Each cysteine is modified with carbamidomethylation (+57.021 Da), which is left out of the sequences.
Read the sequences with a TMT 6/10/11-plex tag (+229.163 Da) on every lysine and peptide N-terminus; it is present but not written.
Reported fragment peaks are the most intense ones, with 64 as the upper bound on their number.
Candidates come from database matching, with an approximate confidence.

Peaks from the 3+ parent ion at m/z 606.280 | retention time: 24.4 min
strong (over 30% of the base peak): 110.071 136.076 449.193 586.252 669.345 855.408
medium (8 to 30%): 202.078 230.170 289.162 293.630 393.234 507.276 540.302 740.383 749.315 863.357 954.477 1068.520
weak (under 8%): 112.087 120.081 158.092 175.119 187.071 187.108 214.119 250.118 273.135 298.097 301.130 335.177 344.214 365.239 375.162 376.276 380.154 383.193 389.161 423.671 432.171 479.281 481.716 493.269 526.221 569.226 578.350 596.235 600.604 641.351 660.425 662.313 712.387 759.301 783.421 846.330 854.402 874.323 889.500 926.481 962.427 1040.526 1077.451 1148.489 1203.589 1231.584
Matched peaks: b5 at 855.41, y4 at 449.19, y5 at 586.25, imm H at 110.07, imm Y at 136.08, b3 at 669.35, y7 at 863.36, y6 at 749.32, y5(2+) at 293.63, b7 at 1068.52, b2 at 540.30, b4 at 740.38, y3 at 289.16, b6 at 954.48, whole tag at 230.17, b1 at 393.23, y1 at 175.12, y7-NH3 at 846.33, y6(2+) at 375.16, internal YH at 301.13, imm F at 120.08, internal HC at 298.10, y5-NH3 at 569.23, y8 at 962.43, precursor-NH3(3+) at 600.60, a1 at 365.24, y4-NH3 at 432.17, y1-NH3 at 158.09, y8(2+) at 481.72, a3 at 641.35, internal VN at 214.12, internal AD at 187.07, b8 at 1231.58, a7 at 1040.53, y9 at 1077.45, a4 at 712.39, imm R-NH3 at 112.09, y7-NH3(2+) at 423.67, y10 at 1148.49, a8 at 1203.59, a6 at 926.48, internal YH-CO at 273.14
Top hit: YFEADVNYHCGGR
How sure: 0.99
Mods: only the fixed ones
Calculated monoisotopic mass: 1815.8202 Da
Matched intensity: 87%
Bonds covered: 11 of 12
Protein: Ribonuclease (EU348_04415, A0A411DJ90)
Position in protein: 129-141
Observed mass: 1815.818 Da
Order not fixed by the main ion series: none

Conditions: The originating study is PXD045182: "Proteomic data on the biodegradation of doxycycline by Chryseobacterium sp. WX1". organism=Chryseobacterium sp. P567. Enzyme used for proteolysis: trypsin. Fragmentation by HCD; spectra measured on Orbitrap Exploris 480.